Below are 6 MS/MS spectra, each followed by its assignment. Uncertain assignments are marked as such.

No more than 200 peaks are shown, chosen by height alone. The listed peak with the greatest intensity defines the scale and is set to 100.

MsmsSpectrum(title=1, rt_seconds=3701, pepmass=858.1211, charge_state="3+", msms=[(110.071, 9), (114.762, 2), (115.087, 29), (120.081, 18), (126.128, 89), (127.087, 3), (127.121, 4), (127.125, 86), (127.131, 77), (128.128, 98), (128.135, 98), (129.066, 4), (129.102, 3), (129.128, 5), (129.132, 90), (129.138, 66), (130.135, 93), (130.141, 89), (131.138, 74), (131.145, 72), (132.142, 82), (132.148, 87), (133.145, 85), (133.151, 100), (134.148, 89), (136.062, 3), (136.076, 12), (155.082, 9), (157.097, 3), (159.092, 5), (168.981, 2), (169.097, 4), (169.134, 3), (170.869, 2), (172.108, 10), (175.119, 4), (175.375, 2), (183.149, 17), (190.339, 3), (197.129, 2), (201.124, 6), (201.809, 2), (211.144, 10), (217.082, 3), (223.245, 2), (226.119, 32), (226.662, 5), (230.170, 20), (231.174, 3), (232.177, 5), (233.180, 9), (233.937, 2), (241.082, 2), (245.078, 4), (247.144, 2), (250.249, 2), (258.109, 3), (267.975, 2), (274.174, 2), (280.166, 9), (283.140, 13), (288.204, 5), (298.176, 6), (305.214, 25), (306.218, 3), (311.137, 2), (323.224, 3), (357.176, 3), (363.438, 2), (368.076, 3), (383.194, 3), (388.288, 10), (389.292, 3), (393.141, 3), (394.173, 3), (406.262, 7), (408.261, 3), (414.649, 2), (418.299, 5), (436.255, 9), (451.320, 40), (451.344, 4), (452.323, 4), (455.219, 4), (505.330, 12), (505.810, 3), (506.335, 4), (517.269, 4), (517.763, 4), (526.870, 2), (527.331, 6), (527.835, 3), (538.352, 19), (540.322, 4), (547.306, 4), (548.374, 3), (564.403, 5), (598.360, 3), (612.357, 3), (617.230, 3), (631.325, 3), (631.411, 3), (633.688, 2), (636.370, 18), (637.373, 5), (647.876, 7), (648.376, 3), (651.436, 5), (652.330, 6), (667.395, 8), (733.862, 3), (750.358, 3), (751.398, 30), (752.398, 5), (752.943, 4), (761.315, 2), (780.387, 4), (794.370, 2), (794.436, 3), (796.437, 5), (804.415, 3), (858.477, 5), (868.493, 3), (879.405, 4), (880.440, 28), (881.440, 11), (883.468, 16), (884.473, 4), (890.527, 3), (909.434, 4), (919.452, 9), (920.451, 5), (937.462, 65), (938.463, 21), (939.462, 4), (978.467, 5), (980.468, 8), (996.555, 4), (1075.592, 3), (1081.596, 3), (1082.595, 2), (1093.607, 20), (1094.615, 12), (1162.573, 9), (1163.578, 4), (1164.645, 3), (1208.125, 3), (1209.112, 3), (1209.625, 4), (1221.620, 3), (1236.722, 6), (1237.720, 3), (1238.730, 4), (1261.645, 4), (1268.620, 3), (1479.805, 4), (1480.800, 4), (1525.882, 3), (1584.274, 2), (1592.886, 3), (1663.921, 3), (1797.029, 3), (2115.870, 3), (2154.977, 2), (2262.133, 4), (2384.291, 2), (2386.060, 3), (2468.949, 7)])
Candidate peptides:
- (+304.21)-TVMDEGPQVFAPLSEESK(+304.21) (99%)
Precursor error: +1.1 ppm
Source protein: Centromere/kinetochore protein zw10 homolog (ZW10, O43264)
Residues whose order the peaks leave open: P7-Q8
Explained peaks: 451.320 [y1] | 538.352 [y2] | 667.395 [y3] | 796.437 [y4] | 883.468 [y5] | 996.555 [y6] | 1093.607 [y7] | 547.306 [y7++] | 1164.645 [y8] | 406.262 [b1] | 505.330 [b2] | 636.370 [b3] | 751.398 [b4] | 880.440 [b5] | 937.462 [b6] | 1162.573 [b8] | 1261.645 [b9] | 1075.592 [y7-H2O] | 919.452 [b6-H2O] | 127.087 [int. GP-CO] | 155.082 [int. GP] | 169.097 [int. AP] | 183.149 [int. PL-CO] | 201.124 [int. LS] | 211.144 [int. PL] | 217.082 [int. SE] | 226.119 [int. PQ] | 245.078 [int. DE] | 247.144 [int. VF] | 280.166 [int. PLS-H2O] | 283.140 [int. GPQ] | 298.176 [int. PLS] | 120.081 [imm F] | 305.214 [tag ion] | 126.128 [tag reporter] | 127.121 [tag reporter] | 127.125 [tag reporter] | 127.131 [tag reporter] | 128.128 [tag reporter] | 128.135 [tag reporter] | 129.128 [tag reporter] | 129.132 [tag reporter] | 129.138 [tag reporter] | 130.135 [tag reporter] | 130.141 [tag reporter] | 131.138 [tag reporter] | 131.145 [tag reporter] | 132.142 [tag reporter] | 132.148 [tag reporter] | 133.145 [tag reporter] | 133.151 [tag reporter] | 134.148 [tag reporter] | 306.218 [tag ion 13C] | 452.323 [y1 13C] | 506.335 [b2 13C] | 637.373 [b3 13C] | 752.398 [b4 13C] | 881.440 [b5 13C] | 884.473 [y5 13C] | 920.451 [b6-H2O 13C] | 938.463 [b6 13C] | 939.462 [b6 13C2] | 1094.615 [y7 13C] | 1163.578 [b8 13C]

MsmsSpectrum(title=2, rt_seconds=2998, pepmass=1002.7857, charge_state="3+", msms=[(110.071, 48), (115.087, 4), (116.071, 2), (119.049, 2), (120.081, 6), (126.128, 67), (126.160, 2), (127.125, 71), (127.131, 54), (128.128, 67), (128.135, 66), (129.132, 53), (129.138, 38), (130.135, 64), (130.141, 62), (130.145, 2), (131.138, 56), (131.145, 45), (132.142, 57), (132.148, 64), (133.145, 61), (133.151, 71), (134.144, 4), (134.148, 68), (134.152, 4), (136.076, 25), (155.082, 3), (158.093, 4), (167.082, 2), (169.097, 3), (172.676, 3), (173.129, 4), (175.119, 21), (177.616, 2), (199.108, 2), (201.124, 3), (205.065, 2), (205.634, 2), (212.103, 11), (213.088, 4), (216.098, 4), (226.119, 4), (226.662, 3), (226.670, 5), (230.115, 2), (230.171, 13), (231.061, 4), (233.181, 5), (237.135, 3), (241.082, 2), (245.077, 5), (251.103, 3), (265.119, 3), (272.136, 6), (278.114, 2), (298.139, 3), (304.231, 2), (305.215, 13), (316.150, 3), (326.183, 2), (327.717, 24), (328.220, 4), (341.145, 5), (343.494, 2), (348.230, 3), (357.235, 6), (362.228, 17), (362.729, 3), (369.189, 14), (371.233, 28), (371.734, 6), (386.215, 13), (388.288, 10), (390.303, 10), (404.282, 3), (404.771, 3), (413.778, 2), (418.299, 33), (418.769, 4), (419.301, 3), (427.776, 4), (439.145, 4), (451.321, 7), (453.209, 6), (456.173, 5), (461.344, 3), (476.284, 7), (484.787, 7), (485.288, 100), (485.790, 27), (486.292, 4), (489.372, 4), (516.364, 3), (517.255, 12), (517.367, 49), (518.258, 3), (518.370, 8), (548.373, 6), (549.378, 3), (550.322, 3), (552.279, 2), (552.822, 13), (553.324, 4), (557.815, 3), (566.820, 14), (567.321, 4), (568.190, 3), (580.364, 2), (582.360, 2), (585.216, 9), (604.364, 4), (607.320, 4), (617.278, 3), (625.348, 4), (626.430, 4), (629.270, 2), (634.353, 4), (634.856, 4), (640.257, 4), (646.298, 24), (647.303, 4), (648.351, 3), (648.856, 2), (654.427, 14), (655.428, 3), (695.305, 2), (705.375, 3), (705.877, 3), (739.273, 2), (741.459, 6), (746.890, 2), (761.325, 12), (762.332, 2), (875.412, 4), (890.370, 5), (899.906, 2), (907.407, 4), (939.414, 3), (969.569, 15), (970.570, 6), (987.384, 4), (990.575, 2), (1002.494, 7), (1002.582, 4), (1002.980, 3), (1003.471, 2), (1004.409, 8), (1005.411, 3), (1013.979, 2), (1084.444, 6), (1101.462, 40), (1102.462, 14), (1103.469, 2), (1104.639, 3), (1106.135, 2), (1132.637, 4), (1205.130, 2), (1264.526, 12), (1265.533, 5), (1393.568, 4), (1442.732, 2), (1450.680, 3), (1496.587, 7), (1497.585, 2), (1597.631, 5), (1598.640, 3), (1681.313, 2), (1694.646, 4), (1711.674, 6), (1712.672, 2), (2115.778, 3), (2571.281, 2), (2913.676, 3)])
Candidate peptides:
- (+304.21)-IVHSLDYYNTCEYPNEDEMPNR (99%)
Precursor error: -4.8 ppm
Source protein: Serrate RNA effector molecule homolog (SRRT, Q9BXP5)
Residues whose order the peaks leave open: P20-N21
Explained peaks: 175.119 [y1] | 386.215 [y3] | 517.255 [y4] | 646.298 [y5] | 761.325 [y6] | 890.370 [y7] | 1004.409 [y8] | 1101.462 [y9] | 1264.526 [y10] | 1393.568 [y11] | 1496.587 [y12] | 1597.631 [y13] | 1711.674 [y14] | 418.299 [b1] | 517.367 [b2] | 654.427 [b3] | 327.717 [b3++] | 741.459 [b4] | 371.233 [b4++] | 427.776 [b5++] | 969.569 [b6] | 485.288 [b6++] | 1132.637 [b7] | 566.820 [b7++] | 648.351 [b8++] | 705.375 [b9++] | 158.093 [y1-NH3] | 272.136 [y2-NH3] | 369.189 [y3-NH3] | 629.270 [y5-NH3] | 987.384 [y8-NH3] | 1084.444 [y9-NH3] | 1694.646 [y14-NH3] | 362.228 [b4-H2O++] | 418.769 [b5-H2O++] | 476.284 [b6-H2O++] | 557.815 [b7-H2O++] | 746.890 [b10-H2O++] | 390.303 [a1] | 489.372 [a2] | 626.430 [a3] | 1104.639 [a7] | 173.129 [int. SL-CO] | 201.124 [int. SL] | 205.065 [int. TC] | 212.103 [int. PN] | 216.098 [int. NT] | 237.135 [int. VH] | 245.077 [int. ED] | 278.114 [int. YN] | 298.139 [int. SLD-H2O] | 316.150 [int. SLD] | 341.145 [int. PNE] | 453.209 [int. HSLD] | 456.173 [int. PNED] | 585.216 [int. PNEDE] | 110.071 [imm H] | 136.076 [imm Y] | 305.215 [tag ion] | 126.128 [tag reporter] | 127.125 [tag reporter] | 127.131 [tag reporter] | 128.128 [tag reporter] | 128.135 [tag reporter] | 129.132 [tag reporter] | 129.138 [tag reporter] | 130.135 [tag reporter] | 130.141 [tag reporter] | 130.145 [tag reporter] | 131.138 [tag reporter] | 131.145 [tag reporter] | 132.142 [tag reporter] | 132.148 [tag reporter] | 133.145 [tag reporter] | 133.151 [tag reporter] | 134.144 [tag reporter] | 134.148 [tag reporter] | 134.152 [tag reporter] | 328.220 [b3++ 13C] | 362.729 [b4-H2O++ 13C] | 371.734 [b4++ 13C] | 419.301 [b1 13C] | 485.790 [b6++ 13C] | 486.292 [b6++ 13C2] | 518.258 [y4 13C] | 518.370 [b2 13C] | 567.321 [b7++ 13C] | 647.303 [y5 13C] | 648.856 [b8++ 13C] | 655.428 [b3 13C] | 705.877 [b9++ 13C] | 762.332 [y6 13C] | 970.570 [b6 13C] | 1005.411 [y8 13C] | 1102.462 [y9 13C] | 1103.469 [y9 13C2] | 1265.533 [y10 13C] | 1497.585 [y12 13C] | 1598.640 [y13 13C] | 1712.672 [y14 13C]

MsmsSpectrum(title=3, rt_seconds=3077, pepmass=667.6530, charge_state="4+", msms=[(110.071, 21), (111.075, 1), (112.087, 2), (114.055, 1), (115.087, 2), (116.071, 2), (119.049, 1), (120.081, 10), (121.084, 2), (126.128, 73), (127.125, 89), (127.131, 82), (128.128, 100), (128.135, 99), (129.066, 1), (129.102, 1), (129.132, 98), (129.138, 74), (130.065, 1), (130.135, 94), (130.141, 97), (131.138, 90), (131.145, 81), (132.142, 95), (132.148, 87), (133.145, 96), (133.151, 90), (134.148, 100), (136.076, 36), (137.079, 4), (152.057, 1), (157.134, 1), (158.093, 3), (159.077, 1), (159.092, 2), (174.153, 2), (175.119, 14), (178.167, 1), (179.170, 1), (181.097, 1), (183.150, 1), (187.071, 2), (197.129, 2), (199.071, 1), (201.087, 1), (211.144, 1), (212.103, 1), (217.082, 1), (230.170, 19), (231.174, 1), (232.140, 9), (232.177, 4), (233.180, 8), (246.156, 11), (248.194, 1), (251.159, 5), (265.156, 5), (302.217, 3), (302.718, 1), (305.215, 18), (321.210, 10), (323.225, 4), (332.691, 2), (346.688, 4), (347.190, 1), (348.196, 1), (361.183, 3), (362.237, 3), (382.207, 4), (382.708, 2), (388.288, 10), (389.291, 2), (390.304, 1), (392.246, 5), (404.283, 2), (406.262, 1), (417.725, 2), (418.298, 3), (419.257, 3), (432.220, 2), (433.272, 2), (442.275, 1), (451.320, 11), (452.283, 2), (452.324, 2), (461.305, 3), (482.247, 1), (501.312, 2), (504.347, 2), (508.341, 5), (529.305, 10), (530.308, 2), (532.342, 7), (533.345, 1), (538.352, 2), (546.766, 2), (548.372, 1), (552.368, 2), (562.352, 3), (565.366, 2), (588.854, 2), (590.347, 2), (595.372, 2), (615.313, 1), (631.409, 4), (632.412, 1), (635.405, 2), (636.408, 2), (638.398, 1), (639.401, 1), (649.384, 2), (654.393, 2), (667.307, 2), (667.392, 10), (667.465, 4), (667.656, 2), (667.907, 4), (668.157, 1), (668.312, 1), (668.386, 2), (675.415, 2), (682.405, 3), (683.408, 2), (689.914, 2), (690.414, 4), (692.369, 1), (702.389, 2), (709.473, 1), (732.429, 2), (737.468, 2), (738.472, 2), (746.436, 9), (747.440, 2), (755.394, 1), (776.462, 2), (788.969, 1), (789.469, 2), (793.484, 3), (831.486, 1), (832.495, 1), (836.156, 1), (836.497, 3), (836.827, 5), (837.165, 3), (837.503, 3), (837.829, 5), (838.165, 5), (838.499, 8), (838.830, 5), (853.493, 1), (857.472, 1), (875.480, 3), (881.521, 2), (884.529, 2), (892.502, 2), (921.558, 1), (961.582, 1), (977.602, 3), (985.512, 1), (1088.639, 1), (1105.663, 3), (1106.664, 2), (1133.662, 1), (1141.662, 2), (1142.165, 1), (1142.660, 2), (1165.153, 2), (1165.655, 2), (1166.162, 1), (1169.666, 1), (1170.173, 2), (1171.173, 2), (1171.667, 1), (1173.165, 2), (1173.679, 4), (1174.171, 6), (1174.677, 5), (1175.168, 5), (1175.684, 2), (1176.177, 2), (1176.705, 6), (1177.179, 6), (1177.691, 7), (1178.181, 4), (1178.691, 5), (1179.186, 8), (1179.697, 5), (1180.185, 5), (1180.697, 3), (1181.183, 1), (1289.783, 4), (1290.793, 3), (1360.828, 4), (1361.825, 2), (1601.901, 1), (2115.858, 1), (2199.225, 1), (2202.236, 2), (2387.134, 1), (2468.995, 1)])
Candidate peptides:
- (+304.21)-GGLVDEK(+304.21)ALAQALK(+304.21)EGR (99%)
Precursor error: -2.7 ppm
Residues whose order the peaks leave open: none
Explained peaks: 175.119 [y1] | 232.140 [y2] | 361.183 [y3] | 181.097 [y3++] | 793.484 [y4] | 977.602 [y6] | 1105.663 [y7] | 1176.705 [y8] | 588.854 [y8++] | 1289.783 [y9] | 1360.828 [y10] | 961.582 [y12++] | 362.237 [b1] | 419.257 [b2] | 532.342 [b3] | 631.409 [b4] | 746.436 [b5] | 875.480 [b6] | 654.393 [b7++] | 689.914 [b8++] | 881.521 [b12++] | 158.093 [y1-NH3] | 776.462 [y4-NH3] | 1088.639 [y7-NH3] | 857.472 [b6-H2O] | 504.347 [a3] | 667.656 [prec++++] | 112.087 [imm R-NH3] | 305.215 [tag ion] | 126.128 [tag reporter] | 127.125 [tag reporter] | 127.131 [tag reporter] | 128.128 [tag reporter] | 128.135 [tag reporter] | 129.132 [tag reporter] | 129.138 [tag reporter] | 130.135 [tag reporter] | 130.141 [tag reporter] | 131.138 [tag reporter] | 131.145 [tag reporter] | 132.142 [tag reporter] | 132.148 [tag reporter] | 133.145 [tag reporter] | 133.151 [tag reporter] | 134.148 [tag reporter] | 533.345 [b3 13C] | 632.412 [b4 13C] | 667.907 [prec++++ 13C] | 668.157 [prec++++ 13C2] | 747.440 [b5 13C] | 1106.664 [y7 13C] | 1290.793 [y9 13C] | 1361.825 [y10 13C]

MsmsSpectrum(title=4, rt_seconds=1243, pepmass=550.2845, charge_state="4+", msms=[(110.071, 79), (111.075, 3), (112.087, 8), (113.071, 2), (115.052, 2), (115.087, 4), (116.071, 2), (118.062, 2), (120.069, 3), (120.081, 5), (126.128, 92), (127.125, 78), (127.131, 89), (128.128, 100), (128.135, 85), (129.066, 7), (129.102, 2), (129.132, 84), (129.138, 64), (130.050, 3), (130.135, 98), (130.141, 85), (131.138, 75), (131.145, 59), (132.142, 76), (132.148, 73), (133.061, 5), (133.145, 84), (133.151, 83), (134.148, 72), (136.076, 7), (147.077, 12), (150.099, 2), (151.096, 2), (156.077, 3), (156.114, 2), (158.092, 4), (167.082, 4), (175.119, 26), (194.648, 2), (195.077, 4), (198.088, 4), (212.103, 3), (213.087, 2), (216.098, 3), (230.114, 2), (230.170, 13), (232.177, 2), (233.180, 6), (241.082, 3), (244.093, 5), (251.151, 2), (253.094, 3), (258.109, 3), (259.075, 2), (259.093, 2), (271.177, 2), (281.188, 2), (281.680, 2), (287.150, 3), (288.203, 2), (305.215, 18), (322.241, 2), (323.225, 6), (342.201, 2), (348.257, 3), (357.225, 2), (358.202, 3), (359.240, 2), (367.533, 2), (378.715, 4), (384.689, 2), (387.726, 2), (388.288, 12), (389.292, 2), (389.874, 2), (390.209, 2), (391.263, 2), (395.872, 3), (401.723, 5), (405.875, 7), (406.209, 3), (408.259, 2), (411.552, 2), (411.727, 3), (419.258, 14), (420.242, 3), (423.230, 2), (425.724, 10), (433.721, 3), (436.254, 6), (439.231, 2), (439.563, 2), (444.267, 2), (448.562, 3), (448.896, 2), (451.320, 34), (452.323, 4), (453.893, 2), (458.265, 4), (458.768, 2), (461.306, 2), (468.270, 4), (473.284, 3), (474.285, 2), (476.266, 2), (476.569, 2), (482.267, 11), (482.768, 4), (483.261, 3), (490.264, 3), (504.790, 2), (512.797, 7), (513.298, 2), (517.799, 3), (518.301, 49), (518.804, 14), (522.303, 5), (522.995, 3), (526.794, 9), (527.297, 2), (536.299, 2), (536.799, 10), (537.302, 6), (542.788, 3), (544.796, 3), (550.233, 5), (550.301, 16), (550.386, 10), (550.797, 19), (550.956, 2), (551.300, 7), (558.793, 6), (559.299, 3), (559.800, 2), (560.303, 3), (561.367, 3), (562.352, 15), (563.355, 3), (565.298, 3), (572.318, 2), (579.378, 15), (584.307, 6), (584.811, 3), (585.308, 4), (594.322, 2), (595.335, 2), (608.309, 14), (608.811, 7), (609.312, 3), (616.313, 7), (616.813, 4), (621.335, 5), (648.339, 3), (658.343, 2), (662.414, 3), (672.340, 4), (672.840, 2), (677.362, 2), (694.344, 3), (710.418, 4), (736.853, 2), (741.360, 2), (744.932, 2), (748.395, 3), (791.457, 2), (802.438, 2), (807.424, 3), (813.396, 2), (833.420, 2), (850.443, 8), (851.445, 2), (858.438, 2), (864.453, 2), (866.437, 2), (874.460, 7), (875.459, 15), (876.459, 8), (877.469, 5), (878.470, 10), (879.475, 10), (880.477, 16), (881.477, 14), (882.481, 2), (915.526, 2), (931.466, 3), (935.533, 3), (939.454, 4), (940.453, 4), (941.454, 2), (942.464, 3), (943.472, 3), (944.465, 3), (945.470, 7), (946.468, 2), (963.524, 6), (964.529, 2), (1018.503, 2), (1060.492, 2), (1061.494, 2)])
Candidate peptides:
- (+304.21)-VNNVWNGM(+15.99)IGEVVYQR (50%)
- (+304.21)-RM(+15.99)EELHNQEMQK(+304.21) with an M+1 precursor (25%)
- something else (25%)
More than one peptide fits the precursor and some of the fragments.
Explained peaks for the first candidate: 175.119 [y1] | 850.443 [y7] | 425.724 [y7++] | 963.524 [y8] | 482.267 [y8++] | 158.092 [y1-NH3] | 833.420 [y7-NH3] | 112.087 [imm R-NH3] | 136.076 [imm Y] | 305.215 [tag ion] | 126.128 [tag reporter] | 127.125 [tag reporter] | 127.131 [tag reporter] | 128.128 [tag reporter] | 128.135 [tag reporter] | 129.132 [tag reporter] | 129.138 [tag reporter] | 130.135 [tag reporter] | 130.141 [tag reporter] | 131.138 [tag reporter] | 131.145 [tag reporter] | 132.142 [tag reporter] | 132.148 [tag reporter] | 133.145 [tag reporter] | 133.151 [tag reporter] | 134.148 [tag reporter] | 482.768 [y8++ 13C] | 851.445 [y7 13C] | 964.529 [y8 13C]

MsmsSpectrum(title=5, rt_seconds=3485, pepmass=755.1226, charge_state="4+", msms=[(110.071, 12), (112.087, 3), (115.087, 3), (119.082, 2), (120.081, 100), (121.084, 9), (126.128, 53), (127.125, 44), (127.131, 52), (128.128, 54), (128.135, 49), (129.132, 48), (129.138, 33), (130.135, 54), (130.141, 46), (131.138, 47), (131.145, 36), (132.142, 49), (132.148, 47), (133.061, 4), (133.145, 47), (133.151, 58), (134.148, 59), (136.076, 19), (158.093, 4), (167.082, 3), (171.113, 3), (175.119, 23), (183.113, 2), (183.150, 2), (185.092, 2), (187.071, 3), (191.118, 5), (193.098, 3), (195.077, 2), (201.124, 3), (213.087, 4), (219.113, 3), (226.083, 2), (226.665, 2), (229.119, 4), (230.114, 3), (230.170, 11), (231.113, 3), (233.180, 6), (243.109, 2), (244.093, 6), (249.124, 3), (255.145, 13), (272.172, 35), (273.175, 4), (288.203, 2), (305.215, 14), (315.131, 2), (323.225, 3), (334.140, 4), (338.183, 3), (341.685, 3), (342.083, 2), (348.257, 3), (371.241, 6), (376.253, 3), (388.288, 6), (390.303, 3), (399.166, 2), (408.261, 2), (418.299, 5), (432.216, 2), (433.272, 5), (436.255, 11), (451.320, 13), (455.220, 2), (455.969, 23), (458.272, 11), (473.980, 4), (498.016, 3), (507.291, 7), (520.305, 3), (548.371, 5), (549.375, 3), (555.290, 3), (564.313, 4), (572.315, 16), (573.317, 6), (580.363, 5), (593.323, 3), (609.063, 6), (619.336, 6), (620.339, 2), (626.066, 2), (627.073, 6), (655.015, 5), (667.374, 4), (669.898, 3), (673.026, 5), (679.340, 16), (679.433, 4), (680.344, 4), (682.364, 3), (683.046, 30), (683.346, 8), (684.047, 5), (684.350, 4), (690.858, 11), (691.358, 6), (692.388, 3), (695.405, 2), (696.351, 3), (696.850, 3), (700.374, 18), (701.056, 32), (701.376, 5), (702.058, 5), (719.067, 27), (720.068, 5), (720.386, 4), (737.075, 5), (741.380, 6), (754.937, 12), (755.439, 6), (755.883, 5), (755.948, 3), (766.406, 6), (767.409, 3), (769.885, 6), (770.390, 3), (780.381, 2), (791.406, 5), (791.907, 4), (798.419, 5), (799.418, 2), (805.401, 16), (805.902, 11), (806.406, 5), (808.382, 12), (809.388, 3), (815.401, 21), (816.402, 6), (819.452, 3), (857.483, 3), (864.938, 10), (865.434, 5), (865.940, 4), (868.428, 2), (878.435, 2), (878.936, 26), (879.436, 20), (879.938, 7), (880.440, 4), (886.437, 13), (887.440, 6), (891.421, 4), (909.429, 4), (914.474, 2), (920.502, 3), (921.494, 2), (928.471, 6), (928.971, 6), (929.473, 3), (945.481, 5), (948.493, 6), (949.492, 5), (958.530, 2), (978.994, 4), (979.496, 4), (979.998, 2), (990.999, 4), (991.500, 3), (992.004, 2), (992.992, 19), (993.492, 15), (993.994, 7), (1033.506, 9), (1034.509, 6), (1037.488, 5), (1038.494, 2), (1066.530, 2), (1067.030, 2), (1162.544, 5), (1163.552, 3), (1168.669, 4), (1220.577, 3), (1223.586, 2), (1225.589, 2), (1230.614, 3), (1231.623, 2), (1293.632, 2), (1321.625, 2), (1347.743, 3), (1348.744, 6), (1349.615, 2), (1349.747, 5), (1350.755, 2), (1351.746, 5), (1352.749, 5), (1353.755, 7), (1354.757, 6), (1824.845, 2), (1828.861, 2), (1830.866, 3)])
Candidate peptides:
- (+304.21)-MAGDETQPTRFAFVEFADQNSVPR (99%)
Precursor error: -2.0 ppm
Source protein: Splicing regulatory glutamine/lysine-rich protein 1 (SREK1, Q8WXA9)
Residues whose order the peaks leave open: P8-R10
Explained peaks: 175.119 [y1] | 272.172 [y2] | 371.241 [y3] | 458.272 [y4] | 572.315 [y5] | 700.374 [y6] | 815.401 [y7] | 886.437 [y8] | 1033.506 [y9] | 1162.544 [y10] | 990.999 [y17++] | 780.381 [y20+++] | 436.255 [b1] | 507.291 [b2] | 564.313 [b3] | 679.340 [b4] | 808.382 [b5] | 909.429 [b6] | 1037.488 [b7] | 696.351 [b10++] | 769.885 [b11++] | 805.401 [b12++] | 878.936 [b13++] | 928.471 [b14++] | 992.992 [b15++] | 1066.530 [b16++] | 1223.586 [b19++] | 158.093 [y1-NH3] | 255.145 [y2-NH3] | 555.290 [y5-NH3] | 682.364 [y6-H2O] | 683.346 [y6-NH3] | 341.685 [y6-H2O++] | 868.428 [y8-H2O] | 891.421 [b6-H2O] | 408.261 [a1] | 187.071 [int. AD] | 191.118 [int. FA-CO] | 201.124 [int. VE-CO] | 219.113 [int. FA] | 229.119 [int. VE] | 230.114 [int. TQ] | 243.109 [int. QN] | 244.093 [int. DQ] | 315.131 [int. ADQ] | 334.140 [int. FAD] | 573.317 [int. PTRFA] | 720.386 [int. PTRFAF] | 112.087 [imm R-NH3] | 120.081 [imm F] | 305.215 [tag ion] | 126.128 [tag reporter] | 127.125 [tag reporter] | 127.131 [tag reporter] | 128.128 [tag reporter] | 128.135 [tag reporter] | 129.132 [tag reporter] | 129.138 [tag reporter] | 130.135 [tag reporter] | 130.141 [tag reporter] | 131.138 [tag reporter] | 131.145 [tag reporter] | 132.142 [tag reporter] | 132.148 [tag reporter] | 133.145 [tag reporter] | 133.151 [tag reporter] | 134.148 [tag reporter] | 121.084 [imm F 13C] | 273.175 [y2 13C] | 680.344 [b4 13C] | 684.350 [y6-NH3 13C] | 696.850 [b10++ 13C] | 701.376 [y6 13C] | 770.390 [b11++ 13C] | 805.902 [b12++ 13C] | 806.406 [b12++ 13C2] | 809.388 [b5 13C] | 816.402 [y7 13C] | 879.436 [b13++ 13C] | 879.938 [b13++ 13C2] | 880.440 [b13++ 13C3] | 887.440 [y8 13C] | 928.971 [b14++ 13C] | 929.473 [b14++ 13C2] | 991.500 [y17++ 13C] | 992.004 [y17++ 13C2] | 993.492 [b15++ 13C] | 993.994 [b15++ 13C2] | 1034.509 [y9 13C] | 1038.494 [b7 13C] | 1067.030 [b16++ 13C] | 1163.552 [y10 13C]

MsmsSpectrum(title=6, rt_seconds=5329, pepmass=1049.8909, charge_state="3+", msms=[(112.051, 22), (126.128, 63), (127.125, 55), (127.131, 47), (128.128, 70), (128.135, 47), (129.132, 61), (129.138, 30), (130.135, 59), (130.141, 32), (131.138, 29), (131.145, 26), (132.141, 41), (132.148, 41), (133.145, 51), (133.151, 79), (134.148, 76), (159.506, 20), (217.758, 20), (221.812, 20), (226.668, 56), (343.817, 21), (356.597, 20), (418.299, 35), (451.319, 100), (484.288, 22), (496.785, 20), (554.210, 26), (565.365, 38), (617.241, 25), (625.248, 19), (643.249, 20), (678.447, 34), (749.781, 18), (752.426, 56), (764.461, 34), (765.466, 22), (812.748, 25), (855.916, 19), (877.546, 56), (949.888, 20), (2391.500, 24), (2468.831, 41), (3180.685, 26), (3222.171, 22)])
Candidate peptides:
- (+304.21)-LFAQLAGDDMEVSATELM(+15.99)NILNK(+304.21) (50%)
- (+304.21)-LFAQLAGDDM(+15.99)EVSATELMNILNK(+304.21) (40%)
The doubt is over which residue is modified.
Source protein: Calpain small subunit 1 (CAPNS1, P04632)
Explained peaks for the first candidate: 451.319 [y1] | 678.447 [y3] | 418.299 [b1] | 565.365 [b2] | 764.461 [b4] | 877.546 [b5] | 126.128 [tag reporter] | 127.125 [tag reporter] | 127.131 [tag reporter] | 128.128 [tag reporter] | 128.135 [tag reporter] | 129.132 [tag reporter] | 129.138 [tag reporter] | 130.135 [tag reporter] | 130.141 [tag reporter] | 131.138 [tag reporter] | 131.145 [tag reporter] | 132.141 [tag reporter] | 132.148 [tag reporter] | 133.145 [tag reporter] | 133.151 [tag reporter] | 134.148 [tag reporter] | 765.466 [b4 13C]

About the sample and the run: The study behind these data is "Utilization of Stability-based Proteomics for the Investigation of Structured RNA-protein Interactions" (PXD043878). Sampled organism(s): Homo sapiens. Peptides were generated by digestion with trypsin. Fragmentation by HCD; spectra measured on Orbitrap Exploris 480.